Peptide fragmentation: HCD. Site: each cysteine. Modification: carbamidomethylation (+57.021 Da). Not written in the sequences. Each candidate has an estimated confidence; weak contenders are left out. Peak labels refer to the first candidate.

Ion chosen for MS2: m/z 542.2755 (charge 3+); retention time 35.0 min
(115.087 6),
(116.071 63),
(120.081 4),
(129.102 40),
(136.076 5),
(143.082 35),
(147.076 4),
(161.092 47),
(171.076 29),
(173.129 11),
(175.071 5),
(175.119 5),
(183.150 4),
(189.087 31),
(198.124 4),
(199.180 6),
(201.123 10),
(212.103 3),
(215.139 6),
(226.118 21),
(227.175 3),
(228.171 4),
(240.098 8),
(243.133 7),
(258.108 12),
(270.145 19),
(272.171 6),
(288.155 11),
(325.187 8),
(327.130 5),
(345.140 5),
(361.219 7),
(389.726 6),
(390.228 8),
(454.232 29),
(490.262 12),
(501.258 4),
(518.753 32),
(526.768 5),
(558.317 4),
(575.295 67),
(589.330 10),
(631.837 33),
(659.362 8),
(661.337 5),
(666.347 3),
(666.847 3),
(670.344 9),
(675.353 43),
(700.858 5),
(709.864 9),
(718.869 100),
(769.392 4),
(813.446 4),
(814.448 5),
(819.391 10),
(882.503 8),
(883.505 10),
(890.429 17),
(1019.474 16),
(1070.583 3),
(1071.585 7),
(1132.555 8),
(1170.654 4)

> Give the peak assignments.
y1+ +P (116.071); y2+ +R (272.171); y7++ (454.232); y8++ +E (518.753); y9++ +L (575.295); y10++ +L (631.837); y11++ +S (675.353); y12++ +S (718.869); y13++ +T (769.392); b2+ +ST (189.087); y4-NH3+ (558.317); y5-NH3+ (659.362); y6-NH3+ (819.391); y7-NH3+ (890.429); y8-NH3+ (1019.474); y9-NH3+ (1132.555); y11-H2O++ (666.347); y12-H2O++ (709.864); b2-H2O+ (171.076); b3-H2O+ (258.108); b4-H2O+ (345.140); a2+ (161.092); SS-CO internal (147.076); SL-CO internal (173.129); SS internal (175.071); LL-CO internal (199.180); SL internal (201.123); LE-CO internal (215.139); LL internal (227.175); LE internal (243.133); SSL-H2O internal (270.145); SSL internal (288.155); imm F (120.081); y11-H2O++ isotope (666.847)

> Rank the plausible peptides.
{"STSSLLEACTFRRP": "firm"}

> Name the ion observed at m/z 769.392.
m/z 769.392 is identified as y13++, representing the last 13 residues (TSSLLEACTFRRP), charge 2+.

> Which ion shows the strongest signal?
m/z 718.869 corresponds to y12++, i.e. the last 12 residues (SSLLEACTFRRP), charge 2+.

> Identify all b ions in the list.
b2.

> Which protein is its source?
Serotransferrin (TF, P02787), residues 685 to 698.